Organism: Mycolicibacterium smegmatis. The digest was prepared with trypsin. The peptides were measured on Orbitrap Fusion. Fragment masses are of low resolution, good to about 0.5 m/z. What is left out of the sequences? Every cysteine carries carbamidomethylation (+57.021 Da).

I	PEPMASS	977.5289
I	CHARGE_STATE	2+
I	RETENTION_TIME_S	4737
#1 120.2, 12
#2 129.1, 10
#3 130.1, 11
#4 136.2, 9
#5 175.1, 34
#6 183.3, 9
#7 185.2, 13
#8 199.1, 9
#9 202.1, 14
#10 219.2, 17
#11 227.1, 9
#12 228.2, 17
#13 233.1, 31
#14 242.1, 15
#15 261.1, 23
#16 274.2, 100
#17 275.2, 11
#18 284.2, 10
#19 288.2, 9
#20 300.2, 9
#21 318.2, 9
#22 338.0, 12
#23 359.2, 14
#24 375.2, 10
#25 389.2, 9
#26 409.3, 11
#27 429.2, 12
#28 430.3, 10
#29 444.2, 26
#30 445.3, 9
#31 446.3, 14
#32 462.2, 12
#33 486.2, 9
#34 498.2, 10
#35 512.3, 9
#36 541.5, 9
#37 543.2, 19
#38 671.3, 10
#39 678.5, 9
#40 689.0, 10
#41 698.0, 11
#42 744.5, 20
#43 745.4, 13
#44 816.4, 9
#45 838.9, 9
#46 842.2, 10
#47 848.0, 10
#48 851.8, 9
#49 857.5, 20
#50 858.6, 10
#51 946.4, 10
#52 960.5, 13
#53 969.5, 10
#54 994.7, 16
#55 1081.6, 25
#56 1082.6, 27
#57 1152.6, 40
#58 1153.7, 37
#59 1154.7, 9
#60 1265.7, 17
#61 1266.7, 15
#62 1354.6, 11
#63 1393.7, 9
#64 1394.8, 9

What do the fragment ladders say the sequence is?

Precursor record: m/z 977.5289 | charge 2+ | neutral mass 1953.043 Da.

y series, read from the C-terminus, starting from water plus a proton (19.018):
y1 175.1: +156.1 = R
y2 274.2: +99.1 = V
y3 389.2: +115.0 = D
y4 446.3: +57.1 = G
y(n) 744.5: +298.2 = an unassigned stretch
y(n) 857.5: +113.0 = L/I
y(n) 994.7: +137.2 = H
y(n) 1081.6: +86.9 = S
y(n) 1152.6: +71.0 = A
y(n) 1265.7: +113.1 = L/I
y(n) 1393.7: +128.0 = K/Q
Delta mass, final y ion to intact peptide (MH+): 560.4 = an unassigned stretch

b series, N-terminal residue first, counted from a proton (1.007):
b2 261.1: +260.1 = a gap (could be E + M, or F + L/I, or L/I + M(+15.99), or P + Y, in either order)
b3 375.2: +114.1 = N
b4 462.2: +87.0 = S
b(n) 960.5: +498.3 = an unassigned stretch

Given the precursor mass, the b ion at 462.2 and the y ion at 1393.7 break bonds that are 99.2 apart: V

Sequence with mass gaps: (260.1 Da)NSV(K/Q)LASHL(298.2 Da)GDVR. Read L as L or I.

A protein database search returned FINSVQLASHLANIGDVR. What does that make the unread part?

260.1 = FI (calculated 260.152)
298.2 = ANI (calculated 298.164)
Its calculated mass is 1953.043 Da, and the precursor gives 1953.043.

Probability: 99%
Fragment assignments:
- 274.2: y2
- 1152.6: y11
- 175.1: y1
- 233.1: a2
- 444.2: b4-H2O
- 1081.6: y10
- 261.1: b2
- 857.5: y8
- 744.5: y7
- 543.2: b5-H2O
- 1265.7: y12
- 994.7: y9
- 1266.7: y12 isotope
- 446.3: y4
- 960.5: b9
- 462.2: b4
- 429.2: y4-NH3
- 375.2: b3
- 858.6: y8 isotope
- 671.3: b6-H2O
- 389.2: y3
- 1393.7: y13
- 541.5: y10++
- 1394.8: y13 isotope